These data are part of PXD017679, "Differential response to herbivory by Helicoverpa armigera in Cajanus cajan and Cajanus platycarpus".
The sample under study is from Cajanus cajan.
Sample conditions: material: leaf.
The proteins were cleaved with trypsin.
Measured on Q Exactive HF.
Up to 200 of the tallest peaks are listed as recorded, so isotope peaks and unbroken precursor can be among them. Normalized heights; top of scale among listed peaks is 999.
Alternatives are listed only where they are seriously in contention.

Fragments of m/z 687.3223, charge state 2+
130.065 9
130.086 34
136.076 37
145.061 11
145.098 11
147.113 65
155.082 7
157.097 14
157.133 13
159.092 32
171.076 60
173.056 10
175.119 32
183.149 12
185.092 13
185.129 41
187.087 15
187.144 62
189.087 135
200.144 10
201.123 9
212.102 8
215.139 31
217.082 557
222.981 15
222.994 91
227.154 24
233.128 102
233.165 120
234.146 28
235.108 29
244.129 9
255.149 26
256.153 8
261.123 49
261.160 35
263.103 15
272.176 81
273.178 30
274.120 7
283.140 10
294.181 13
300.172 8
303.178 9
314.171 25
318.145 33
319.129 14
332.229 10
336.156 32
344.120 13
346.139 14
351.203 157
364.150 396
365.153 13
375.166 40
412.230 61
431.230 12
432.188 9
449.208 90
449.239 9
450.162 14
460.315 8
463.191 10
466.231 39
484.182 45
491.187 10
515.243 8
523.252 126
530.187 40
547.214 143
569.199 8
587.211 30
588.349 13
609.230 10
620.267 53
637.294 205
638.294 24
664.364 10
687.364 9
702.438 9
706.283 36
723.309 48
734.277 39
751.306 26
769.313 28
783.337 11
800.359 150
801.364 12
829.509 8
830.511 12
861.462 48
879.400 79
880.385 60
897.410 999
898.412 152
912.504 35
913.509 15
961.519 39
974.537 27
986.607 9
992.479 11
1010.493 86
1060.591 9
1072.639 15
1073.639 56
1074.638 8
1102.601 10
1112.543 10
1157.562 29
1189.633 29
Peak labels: 130.086: y(1)-NH3, 136.076: immonium Y, 145.061: GD-CO internal, 147.113: y(1), 173.056: GD internal, 189.087: a(2), 217.082: b(2), 233.128: PY-CO internal, 233.165: FL-CO internal, 235.108: DF-CO internal, 261.123: PY internal, 261.160: FL internal, 263.103: DF internal, 294.181: y(2), 336.156: a(3), 344.120: NGDG internal, 346.139: b(3)-H2O, 351.203: y(3), 364.150: b(3), 365.153: b(3) iso1, 375.166: PYN internal, 432.188: PYNG internal, 449.208: y(8)(2+), 450.162: YNGD internal, 466.231: y(4), 523.252: y(5), 547.214: PYNGD internal, 620.267: y(6)-NH3, 637.294: y(6), 638.294: y(6) iso1, 783.337: y(7)-NH3, 800.359: y(7), 801.364: y(7) iso1, 879.400: y(8)-H2O, 880.385: y(8)-NH3, 897.410: y(8), 898.412: y(8) iso1, 992.479: y(9)-H2O, 1010.493: y(9), 1157.562: y(10)
ID: TDFLPYNGDGFK
Match confidence: 0.99
Elemental formula: C64H88N14O20
Theoretical neutral mass: 1372.6299 Da
Precursor error: +0.1 ppm
Intensity explained: 72%
Bond coverage: 10 of 11
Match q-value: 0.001
Protein: 23 kDa subunit of oxygen evolving system of photosystem II (KK1_005944, A0A151U238)
Species: Cajanus cajan
Specificity: one end was not made by the enzyme